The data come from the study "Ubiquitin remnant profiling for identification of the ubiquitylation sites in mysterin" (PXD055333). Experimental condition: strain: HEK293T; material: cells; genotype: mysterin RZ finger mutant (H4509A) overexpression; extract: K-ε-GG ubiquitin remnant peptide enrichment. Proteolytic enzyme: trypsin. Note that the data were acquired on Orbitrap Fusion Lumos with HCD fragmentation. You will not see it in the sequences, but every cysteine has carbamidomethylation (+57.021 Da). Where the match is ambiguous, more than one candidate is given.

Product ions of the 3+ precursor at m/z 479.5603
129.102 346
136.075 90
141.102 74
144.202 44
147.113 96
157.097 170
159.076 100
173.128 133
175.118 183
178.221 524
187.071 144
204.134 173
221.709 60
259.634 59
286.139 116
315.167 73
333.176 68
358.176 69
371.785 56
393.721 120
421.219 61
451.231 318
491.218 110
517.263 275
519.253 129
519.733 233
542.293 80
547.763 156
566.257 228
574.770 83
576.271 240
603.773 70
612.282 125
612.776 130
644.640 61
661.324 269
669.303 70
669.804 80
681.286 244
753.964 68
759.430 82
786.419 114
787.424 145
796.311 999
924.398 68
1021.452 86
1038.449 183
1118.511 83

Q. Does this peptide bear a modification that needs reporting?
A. Yes, the following: a diglycine remnant of ubiquitin on K5.

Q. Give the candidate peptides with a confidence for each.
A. VGELK(gg)DDDFER
Match probability: 99%

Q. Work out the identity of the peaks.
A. 175.118 (y1 +R), 451.231 (y3 +FE), 566.257 (y4 +D), 681.286 (y5 +D), 796.311 (y6 +D), 1038.449 (y7 +K(gg)), 519.733 (y7++), 576.271 (y8++ +L), 669.303 (y10++ +GE), 157.097 (b2 +VG), 286.139 (b3 +E), 129.102 (a2), 159.076 (internal GE-CO), 187.071 (internal GE), 542.293 (internal GELK(gg)), 669.804 (y10++ M+1)

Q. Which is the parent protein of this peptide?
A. Dual specificity mitogen-activated protein kinase kinase 2 (MAP2K2, P36507), residues 64 to 74.